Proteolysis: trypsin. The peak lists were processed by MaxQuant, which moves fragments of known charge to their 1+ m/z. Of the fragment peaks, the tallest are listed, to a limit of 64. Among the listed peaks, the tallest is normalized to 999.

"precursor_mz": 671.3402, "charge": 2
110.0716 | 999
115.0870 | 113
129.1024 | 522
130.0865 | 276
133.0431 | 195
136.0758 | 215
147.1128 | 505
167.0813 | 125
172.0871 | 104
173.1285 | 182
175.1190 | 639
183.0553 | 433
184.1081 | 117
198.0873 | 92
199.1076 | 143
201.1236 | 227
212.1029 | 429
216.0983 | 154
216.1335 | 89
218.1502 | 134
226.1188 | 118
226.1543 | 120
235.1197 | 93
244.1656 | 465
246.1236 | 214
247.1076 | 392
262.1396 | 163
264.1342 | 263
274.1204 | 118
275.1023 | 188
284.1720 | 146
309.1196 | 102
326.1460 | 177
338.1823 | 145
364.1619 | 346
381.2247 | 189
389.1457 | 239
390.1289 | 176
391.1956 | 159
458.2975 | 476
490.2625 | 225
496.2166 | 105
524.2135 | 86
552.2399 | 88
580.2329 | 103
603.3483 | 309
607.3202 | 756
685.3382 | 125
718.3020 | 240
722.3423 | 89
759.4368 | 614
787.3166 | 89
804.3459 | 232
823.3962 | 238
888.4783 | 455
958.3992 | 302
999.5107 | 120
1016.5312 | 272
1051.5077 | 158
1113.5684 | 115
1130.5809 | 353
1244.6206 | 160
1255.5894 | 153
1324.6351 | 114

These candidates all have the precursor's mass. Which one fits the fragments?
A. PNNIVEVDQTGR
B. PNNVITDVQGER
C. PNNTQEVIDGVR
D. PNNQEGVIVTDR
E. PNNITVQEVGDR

Selected: D, PNNQEGVIVTDR. Tally of matched b and y ions: 6 for A, 6 for B, 6 for C, 11 for D and 6 for E.

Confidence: firm
Marked peaks: 175.12: y1 | 391.20: y3 | 490.26: y4 | 603.35: y5 | 759.44: y7 | 888.48: y8 | 1016.53: y9 | 1130.58: y10 | 1244.62: y11 | 212.10: b2 | 326.15: b3 | 999.51: y9-NH3 | 309.12: b3-NH3 | 184.11: a2